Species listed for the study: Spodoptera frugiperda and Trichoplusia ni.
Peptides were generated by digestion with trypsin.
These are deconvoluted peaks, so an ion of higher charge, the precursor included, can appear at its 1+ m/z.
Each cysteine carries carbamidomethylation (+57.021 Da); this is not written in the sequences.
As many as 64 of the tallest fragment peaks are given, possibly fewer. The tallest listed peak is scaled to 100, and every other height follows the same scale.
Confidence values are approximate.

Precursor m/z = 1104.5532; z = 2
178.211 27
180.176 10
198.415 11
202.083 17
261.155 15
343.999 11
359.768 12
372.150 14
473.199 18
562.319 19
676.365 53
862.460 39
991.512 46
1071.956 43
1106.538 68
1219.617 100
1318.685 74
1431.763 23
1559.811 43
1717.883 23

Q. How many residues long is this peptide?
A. 22 residues long.

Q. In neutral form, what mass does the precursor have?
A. 2207.092 Da, from (m/z − 1.00728) × 2.

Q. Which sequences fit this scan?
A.
#1 NSSTTSAGALVIDESVNTSLNK: near certain

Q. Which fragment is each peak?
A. [(261.155, "y2"), (562.319, "y5"), (676.365, "y6"), (862.460, "y8"), (991.512, "y9"), (1106.538, "y10"), (1219.617, "y11"), (1318.685, "y12"), (1431.763, "y13"), (1559.811, "y15"), (1717.883, "y17"), (202.083, "b2"), (372.150, "b4-18"), (473.199, "b5-18")]

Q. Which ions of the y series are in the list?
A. y2, y5, y6, y8, y9, y10, y11, y12, y13, y15 and y17.

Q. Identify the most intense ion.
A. m/z 1219.617 is y11: the last 11 residues (IDESVNTSLNK), charge 1+.

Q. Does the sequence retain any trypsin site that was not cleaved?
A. Zero missed sites.